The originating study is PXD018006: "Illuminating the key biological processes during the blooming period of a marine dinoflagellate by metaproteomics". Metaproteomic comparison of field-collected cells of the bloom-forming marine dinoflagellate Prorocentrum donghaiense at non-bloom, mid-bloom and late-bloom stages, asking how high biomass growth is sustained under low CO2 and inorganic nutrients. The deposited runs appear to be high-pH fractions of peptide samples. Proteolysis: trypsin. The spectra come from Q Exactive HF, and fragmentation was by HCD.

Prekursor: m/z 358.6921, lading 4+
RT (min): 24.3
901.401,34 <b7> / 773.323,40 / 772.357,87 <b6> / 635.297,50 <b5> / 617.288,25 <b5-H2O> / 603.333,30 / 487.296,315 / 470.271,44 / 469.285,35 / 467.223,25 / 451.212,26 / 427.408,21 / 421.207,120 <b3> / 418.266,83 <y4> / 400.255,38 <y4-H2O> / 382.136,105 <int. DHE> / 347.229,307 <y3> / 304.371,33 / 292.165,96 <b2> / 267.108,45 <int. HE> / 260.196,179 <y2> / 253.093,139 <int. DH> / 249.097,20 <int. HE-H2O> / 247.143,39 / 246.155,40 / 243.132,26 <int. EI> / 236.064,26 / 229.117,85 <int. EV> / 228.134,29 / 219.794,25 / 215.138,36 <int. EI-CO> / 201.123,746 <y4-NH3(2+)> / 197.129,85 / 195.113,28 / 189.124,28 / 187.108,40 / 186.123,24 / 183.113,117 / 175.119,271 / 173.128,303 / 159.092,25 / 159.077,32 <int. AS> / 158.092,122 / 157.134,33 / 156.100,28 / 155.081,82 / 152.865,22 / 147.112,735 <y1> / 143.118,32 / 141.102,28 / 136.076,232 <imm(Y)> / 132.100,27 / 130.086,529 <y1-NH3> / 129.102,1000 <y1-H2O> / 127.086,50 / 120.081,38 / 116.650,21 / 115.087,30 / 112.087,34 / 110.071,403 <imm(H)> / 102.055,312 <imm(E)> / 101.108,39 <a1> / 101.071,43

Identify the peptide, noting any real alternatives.
KYEVDHEIASLK [very high, 99%]

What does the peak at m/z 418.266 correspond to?
Peak m/z 418.266 -> y4: the last 4 residues (ASLK), charge 1+.

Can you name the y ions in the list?
y1, y2, y3 and y4.

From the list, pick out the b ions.
b2, b3, b5, b6 and b7.

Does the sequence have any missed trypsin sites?
1 (after K1).